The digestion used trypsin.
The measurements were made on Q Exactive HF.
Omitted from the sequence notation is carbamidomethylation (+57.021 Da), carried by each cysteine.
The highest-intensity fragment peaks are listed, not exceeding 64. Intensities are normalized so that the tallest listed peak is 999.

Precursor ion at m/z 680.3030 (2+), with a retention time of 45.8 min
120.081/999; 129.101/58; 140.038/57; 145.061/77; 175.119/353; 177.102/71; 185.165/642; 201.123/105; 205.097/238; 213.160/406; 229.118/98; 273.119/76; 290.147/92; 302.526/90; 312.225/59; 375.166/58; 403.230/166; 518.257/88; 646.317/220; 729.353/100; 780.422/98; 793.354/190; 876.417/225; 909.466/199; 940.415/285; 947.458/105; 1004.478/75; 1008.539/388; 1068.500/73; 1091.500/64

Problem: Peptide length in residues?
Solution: 12 residues long.

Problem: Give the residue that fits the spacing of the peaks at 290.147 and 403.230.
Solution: The peaks are 113.083 apart, matching leucine or isoleucine (L/I) with residue mass 113.084.

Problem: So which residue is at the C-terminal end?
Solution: Arginine, R.

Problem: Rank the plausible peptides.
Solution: FGSGAFM(ox)QDIDR (near certain)

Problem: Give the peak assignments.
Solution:
- 120.081: immonium F
- 145.061: internal-GS
- 175.119: y1
- 177.102: a2
- 201.123: internal-DI-CO
- 205.097: b2
- 229.118: internal-DI
- 273.119: y2-NH3
- 290.147: y2
- 403.230: y3
- 518.257: y4
- 646.317: y5
- 729.353: y6-CH4SO
- 793.354: y6
- 876.417: y7-CH4SO
- 940.415: y7
- 947.458: y8-CH4SO
- 1004.478: y9-CH4SO

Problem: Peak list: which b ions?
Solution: b2.